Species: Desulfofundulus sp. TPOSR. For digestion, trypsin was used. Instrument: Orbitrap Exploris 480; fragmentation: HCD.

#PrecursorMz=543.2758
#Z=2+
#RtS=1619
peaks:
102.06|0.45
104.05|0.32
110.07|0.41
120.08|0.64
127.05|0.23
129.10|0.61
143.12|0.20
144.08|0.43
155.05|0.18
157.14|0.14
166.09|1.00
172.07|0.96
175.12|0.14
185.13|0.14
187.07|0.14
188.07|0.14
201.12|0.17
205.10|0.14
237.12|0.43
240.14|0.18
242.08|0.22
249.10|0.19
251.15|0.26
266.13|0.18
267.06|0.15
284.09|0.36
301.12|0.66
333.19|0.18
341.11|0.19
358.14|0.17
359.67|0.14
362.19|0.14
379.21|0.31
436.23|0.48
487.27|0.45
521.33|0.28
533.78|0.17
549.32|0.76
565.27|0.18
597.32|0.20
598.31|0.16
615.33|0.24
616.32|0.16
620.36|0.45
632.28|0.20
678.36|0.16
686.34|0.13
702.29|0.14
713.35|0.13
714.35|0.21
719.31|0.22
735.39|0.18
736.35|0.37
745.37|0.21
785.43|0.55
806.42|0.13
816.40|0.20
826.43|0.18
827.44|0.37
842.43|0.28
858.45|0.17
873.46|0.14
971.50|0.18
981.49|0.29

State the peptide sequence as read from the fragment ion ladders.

A neutral mass of 1084.537 Da follows from the precursor at m/z 543.2758 with charge 2+.

The y-ion series, read from the C-terminus, with a start of 19.018 (water plus a proton):
y1 166.09: +147.07 = F
y2 237.12: +71.03 = A
y4 487.27: +250.15 = possibly H + L/I (order not shown)
y5 615.33: +128.06 = Q
y7 785.43: +170.10 = possibly A + V, or G + L/I (order not shown)
y(n) 971.50: +186.07 = possibly W, or A + D, or E + G (order not shown)
Interval from the last y ion to the full peptide (MH+): 114.04 = N

With a proton (1.007) as the starting point, the b ladder from the N-terminus reads:
b2 172.07: +171.06 = possibly G + N (order not shown)
b3 301.12: +129.05 = E
b4 358.14: +57.02 = G
b(n) 736.35: +378.21 = a stretch of undetermined residues
Gap between the last b ion and the whole peptide (MH+, less water): 331.18 = a stretch of undetermined residues

Given the precursor mass, the b ion at 172.07 and the y ion at 971.50 break bonds that are 57.02 apart: G
Given the precursor mass, the b ion at 358.14 and the y ion at 615.33 break bonds that are 113.08 apart: L/I
Given the precursor mass, the b ion at 736.35 and the y ion at 487.27 break bonds that are 137.07 apart: H
Given the precursor mass, the b ion at 736.35 and the y ion at 237.12 break bonds that are 113.08 apart: L/I

Answer: the peptide is NGEGIQHIAF, with calculated mass 1084.530 Da. The ladders do not distinguish L from I.

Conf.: 99%
Annotated peaks: 166.09 -> y1, 237.12 -> y2, 487.27 -> y4, 615.33 -> y5, 785.43 -> y7, 971.50 -> y9, 172.07 -> b2, 301.12 -> b3, 358.14 -> b4, 736.35 -> b7, 598.31 -> y5-NH3, 155.05 -> b2-NH3, 284.09 -> b3-NH3, 341.11 -> b4-NH3, 719.31 -> b7-NH3, 359.67 -> b7-H2O^2, 144.08 -> a2, 157.14 -> int. IA-CO, 185.13 -> int. IA, 187.07 -> int. GE, 251.15 -> int. HI, 266.13 -> int. QH, 379.21 -> int. IQH, 436.23 -> int. GIQH, 102.06 -> E immonium, 110.07 -> H immonium, 120.08 -> F immonium